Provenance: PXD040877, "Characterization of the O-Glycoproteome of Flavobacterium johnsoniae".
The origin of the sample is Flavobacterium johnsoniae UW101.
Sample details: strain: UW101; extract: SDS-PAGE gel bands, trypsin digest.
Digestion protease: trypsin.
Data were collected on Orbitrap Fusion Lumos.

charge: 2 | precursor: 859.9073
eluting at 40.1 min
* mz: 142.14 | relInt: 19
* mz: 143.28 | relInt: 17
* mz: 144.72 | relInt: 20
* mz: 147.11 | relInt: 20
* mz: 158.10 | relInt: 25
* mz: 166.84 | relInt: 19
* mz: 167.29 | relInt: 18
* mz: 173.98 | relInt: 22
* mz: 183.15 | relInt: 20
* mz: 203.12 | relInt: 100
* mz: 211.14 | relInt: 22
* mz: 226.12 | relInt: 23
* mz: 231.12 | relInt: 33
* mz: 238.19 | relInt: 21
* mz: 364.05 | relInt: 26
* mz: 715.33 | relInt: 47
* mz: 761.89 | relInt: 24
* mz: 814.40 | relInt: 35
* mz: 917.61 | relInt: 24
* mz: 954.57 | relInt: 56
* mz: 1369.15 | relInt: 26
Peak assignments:
  147.11 y1
  203.12 a2
  231.12 b2
  715.33 y5
  814.40 y6
Proposed peptide: MVFENGNLVFEYEK
Estimated probability: 90%
Other possibilities: none found
Mods: none
Monoisotopic mass: 1717.8022 Da
Matched intensity: 38%
Bond coverage: 4 of 13
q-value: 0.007
Protein: Uncharacterized protein (Fjoh_0601, A5FMD1)
Position in protein: 1645-1658
Measured neutral mass: 1717.800 Da